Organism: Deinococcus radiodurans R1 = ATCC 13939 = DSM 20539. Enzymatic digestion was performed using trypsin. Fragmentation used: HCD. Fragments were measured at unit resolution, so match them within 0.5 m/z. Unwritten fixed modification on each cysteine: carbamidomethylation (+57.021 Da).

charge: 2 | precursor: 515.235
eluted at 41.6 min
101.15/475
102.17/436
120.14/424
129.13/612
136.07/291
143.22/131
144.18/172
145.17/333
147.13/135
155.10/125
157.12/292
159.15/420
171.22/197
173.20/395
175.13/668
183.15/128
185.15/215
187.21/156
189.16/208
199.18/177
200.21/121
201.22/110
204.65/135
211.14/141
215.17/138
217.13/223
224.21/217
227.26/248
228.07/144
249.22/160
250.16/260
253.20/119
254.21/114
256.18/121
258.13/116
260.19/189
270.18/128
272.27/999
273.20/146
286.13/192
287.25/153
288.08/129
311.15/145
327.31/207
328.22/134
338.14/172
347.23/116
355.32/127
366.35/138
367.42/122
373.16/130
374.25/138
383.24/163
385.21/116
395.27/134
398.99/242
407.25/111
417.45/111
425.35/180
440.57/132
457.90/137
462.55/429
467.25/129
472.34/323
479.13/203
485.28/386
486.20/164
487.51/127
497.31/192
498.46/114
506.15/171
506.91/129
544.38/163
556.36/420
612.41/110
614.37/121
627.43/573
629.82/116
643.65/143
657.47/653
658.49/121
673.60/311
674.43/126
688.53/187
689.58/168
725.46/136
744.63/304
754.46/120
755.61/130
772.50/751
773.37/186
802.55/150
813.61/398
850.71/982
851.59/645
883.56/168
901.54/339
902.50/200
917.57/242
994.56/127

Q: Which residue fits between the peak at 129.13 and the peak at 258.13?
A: They sit 129.00 apart, and that matches glutamate (E) (residue mass 129.04).

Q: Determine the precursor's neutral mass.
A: 1028.455 Da, calculated as (m/z − 1.00728) × 2.

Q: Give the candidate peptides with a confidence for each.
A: GAEDTAFYR (prob. 99%)

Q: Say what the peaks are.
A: 175.13 (y1), 338.14 (y2), 485.28 (y3), 556.36 (y4), 657.47 (y5), 772.50 (y6), 901.54 (y7), 129.13 (b2), 258.13 (b3), 373.16 (b4), 101.15 (a2), 120.14 (immonium F), 136.07 (immonium Y), 486.20 (y3 isotope), 658.49 (y5 isotope), 773.37 (y6 isotope), 902.50 (y7 isotope)

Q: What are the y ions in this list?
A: y1, y2, y3, y4, y5, y6 and y7.